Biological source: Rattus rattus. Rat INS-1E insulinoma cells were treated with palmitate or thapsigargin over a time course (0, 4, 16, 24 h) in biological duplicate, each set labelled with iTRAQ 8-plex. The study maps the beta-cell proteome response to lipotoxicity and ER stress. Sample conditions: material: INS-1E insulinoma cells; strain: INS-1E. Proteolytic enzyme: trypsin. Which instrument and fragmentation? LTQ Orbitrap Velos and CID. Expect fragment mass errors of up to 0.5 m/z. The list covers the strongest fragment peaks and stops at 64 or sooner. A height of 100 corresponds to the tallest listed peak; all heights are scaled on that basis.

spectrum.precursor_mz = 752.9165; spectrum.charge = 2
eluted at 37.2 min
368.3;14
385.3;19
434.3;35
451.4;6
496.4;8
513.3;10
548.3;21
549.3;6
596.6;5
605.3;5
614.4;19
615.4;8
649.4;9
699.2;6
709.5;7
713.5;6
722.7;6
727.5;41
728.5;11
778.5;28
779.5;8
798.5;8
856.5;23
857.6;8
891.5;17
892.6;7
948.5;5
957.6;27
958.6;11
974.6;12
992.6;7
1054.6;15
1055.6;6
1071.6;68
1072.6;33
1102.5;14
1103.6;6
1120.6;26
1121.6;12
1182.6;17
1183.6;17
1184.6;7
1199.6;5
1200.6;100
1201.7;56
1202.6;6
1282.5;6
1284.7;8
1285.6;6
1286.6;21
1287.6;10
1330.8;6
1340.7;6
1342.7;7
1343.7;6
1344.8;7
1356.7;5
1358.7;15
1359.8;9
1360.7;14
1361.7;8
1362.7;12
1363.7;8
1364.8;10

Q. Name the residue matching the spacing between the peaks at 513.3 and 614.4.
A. Here the gap is 101.1, a match for threonine (T) with its residue mass of 101.0.

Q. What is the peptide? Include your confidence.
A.
1) (itraq8)-ENTELTQPLR 99%

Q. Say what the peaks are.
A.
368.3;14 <y3-NH3>
385.3;19 <y3>
434.3;35 <b1>
451.4;6 <?>
496.4;8 <?>
513.3;10 <y4>
548.3;21 <b2>
549.3;6 <b2 isotope>
596.6;5 <?>
605.3;5 <?>
614.4;19 <y5>
615.4;8 <y5 isotope>
649.4;9 <b3>
699.2;6 <?>
709.5;7 <y6-H2O>
713.5;6 <?>
722.7;6 <?>
727.5;41 <y6>
728.5;11 <y6 isotope>
778.5;28 <b4>
779.5;8 <b4 isotope>
798.5;8 <?>
856.5;23 <y7>
857.6;8 <y7 isotope>
891.5;17 <b5>
892.6;7 <b5 isotope>
948.5;5 <?>
957.6;27 <y8>
958.6;11 <y8 isotope>
974.6;12 <b6-H2O>
992.6;7 <b6>
1054.6;15 <y9-NH3>
1055.6;6 <y9-NH3 isotope>
1071.6;68 <y9>
1072.6;33 <y9 isotope>
1102.5;14 <b7-H2O>
1103.6;6 <?>
1120.6;26 <b7>
1121.6;12 <b7 isotope>
1182.6;17 <?>
1183.6;17 <?>
1184.6;7 <?>
1199.6;5 <b8-H2O>
1200.6;100 <b8-NH3>
1201.7;56 <b8-NH3 isotope>
1202.6;6 <?>
1282.5;6 <?>
1284.7;8 <?>
1285.6;6 <?>
1286.6;21 <?>
1287.6;10 <?>
1330.8;6 <b9>
1340.7;6 <?>
1342.7;7 <?>
1343.7;6 <?>
1344.8;7 <?>
1356.7;5 <?>
1358.7;15 <?>
1359.8;9 <?>
1360.7;14 <?>
1361.7;8 <?>
1362.7;12 <?>
1363.7;8 <?>
1364.8;10 <?>

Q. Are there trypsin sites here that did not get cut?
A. Count: 0.

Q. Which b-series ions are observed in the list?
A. b1, b2, b3, b4, b5, b6, b7 and b9.

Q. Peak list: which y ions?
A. y3, y4, y5, y6, y7, y8 and y9.

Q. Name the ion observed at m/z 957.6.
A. m/z 957.6: y8, the last 8 residues (TELTQPLR), charge 1+.